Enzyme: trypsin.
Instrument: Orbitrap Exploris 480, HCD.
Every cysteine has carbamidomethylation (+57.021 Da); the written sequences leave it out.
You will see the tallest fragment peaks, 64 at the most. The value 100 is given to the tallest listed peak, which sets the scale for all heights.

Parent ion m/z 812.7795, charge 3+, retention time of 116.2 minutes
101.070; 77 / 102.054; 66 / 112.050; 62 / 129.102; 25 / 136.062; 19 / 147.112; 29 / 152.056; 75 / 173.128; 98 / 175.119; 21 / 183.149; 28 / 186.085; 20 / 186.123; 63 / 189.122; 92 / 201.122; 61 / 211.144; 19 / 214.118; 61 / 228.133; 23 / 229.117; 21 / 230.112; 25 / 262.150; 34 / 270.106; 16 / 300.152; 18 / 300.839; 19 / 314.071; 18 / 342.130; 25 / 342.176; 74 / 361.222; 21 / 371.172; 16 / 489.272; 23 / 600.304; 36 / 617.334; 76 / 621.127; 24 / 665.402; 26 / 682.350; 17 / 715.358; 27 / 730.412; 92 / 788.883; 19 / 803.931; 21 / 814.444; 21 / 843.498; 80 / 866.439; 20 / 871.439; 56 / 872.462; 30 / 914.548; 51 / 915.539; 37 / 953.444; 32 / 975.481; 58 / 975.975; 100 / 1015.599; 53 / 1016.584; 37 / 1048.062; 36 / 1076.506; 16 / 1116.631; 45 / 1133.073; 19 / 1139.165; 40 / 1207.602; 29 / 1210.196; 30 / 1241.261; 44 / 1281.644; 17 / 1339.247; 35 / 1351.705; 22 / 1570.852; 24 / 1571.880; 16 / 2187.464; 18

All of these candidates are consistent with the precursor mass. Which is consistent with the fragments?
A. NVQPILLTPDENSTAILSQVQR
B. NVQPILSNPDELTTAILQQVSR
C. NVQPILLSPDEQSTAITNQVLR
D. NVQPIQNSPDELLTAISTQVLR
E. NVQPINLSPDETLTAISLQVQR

Answer: B

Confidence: 90%
Identified fragments:
101.070 → imm(Q)
102.054 → imm(E)
175.119 → y1+
186.123 → a2+
214.118 → b2+
262.150 → y2+
342.130 → internal PDE
342.176 → b3+
361.222 → y3+
489.272 → y4+
600.304 → y5-NH3+
617.334 → y5+
665.402 → b6+
730.412 → y6+
843.498 → y7+
914.548 → y8+
1015.599 → y9+
1048.062 → y19++
1116.631 → y10+
1207.602 → b11+
1570.852 → y14+